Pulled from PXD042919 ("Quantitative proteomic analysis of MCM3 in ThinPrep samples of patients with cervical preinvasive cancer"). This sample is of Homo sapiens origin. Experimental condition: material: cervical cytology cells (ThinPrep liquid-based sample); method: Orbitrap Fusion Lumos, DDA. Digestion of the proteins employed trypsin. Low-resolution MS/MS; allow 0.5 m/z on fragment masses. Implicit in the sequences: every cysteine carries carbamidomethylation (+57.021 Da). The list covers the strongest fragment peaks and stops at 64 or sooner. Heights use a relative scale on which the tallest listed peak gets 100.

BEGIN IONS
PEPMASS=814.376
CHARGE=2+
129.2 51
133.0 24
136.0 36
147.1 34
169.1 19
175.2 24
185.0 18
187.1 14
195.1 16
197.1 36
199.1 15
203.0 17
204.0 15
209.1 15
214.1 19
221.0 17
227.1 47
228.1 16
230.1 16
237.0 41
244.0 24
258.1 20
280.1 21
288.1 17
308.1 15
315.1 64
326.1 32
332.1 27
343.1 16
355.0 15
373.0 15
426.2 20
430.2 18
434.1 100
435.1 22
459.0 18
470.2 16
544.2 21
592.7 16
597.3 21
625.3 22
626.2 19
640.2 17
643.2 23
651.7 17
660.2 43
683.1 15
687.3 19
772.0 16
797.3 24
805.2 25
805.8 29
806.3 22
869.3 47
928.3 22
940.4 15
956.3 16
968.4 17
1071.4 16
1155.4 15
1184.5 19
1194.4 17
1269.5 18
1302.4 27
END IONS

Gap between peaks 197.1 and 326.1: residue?
Delta = 129.0; match: glutamate (E) (residue mass 129.0).

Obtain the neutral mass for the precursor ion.
1626.737 Da; that is (m/z − 1.00728) times 2.

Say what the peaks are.
y2+ 280.1
y4+ 434.1
y6+ 660.2
y12+ 1302.4
y12++ 651.7
b2+ 197.1
b3+ 326.1
b6+ 640.2
b8+ 869.3
b9+ 968.4
b11+ 1194.4
b3-H2O+ 308.1
a2+ 169.1
a9+ 940.4
precursor-H2O++ 805.2
y4+ isotope 435.1

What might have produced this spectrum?
  VPEPGCTKVPEPGCT (high)

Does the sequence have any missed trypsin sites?
It contains 1, located after K8.

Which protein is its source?
Small proline-rich protein 3 (SPRR3, Q9UBC9), residues 61 to 75.

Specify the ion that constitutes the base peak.
That peak, m/z 434.1, is y4+: the last 4 residues (PGCT), charge 1+.